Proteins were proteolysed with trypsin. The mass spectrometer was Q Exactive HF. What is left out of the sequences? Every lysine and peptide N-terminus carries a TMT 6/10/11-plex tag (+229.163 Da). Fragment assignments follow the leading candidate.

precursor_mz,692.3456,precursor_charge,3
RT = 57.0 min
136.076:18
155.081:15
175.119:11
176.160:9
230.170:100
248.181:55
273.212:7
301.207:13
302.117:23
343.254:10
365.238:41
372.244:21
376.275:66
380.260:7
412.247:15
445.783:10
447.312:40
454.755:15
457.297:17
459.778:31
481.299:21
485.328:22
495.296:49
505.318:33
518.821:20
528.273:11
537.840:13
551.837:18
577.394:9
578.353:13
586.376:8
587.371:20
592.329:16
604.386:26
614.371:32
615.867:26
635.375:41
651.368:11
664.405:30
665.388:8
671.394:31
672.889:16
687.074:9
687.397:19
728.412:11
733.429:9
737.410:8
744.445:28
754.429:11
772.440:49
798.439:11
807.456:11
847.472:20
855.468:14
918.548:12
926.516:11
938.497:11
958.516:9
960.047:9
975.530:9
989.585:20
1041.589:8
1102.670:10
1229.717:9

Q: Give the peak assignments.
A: 376.275 y1 | 447.312 y2 | 578.353 y3 | 635.375 y4 | 798.439 y5 | 301.207 b1 | 372.244 b2 | 485.328 b3 | 614.371 b4 | 671.394 b5 | 772.440 b6 | 926.516 b8 | 938.497 y7-CH4SO | 754.429 b6-H2O | 273.212 a1 | 586.376 a4 | 744.445 a6 | 302.117 int. PGM(ox) | 136.076 Imm-Y | 230.170 intact tag

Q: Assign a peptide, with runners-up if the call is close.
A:
1) AALEGTPGM(ox)M(ox)GYGMAK: 99%

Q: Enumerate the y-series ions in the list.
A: y1, y2, y3, y4 and y5.

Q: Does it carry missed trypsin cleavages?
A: Zero.

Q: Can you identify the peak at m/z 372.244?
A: Peak m/z 372.244 -> b2: the first 2 residues (AA), charge 1+.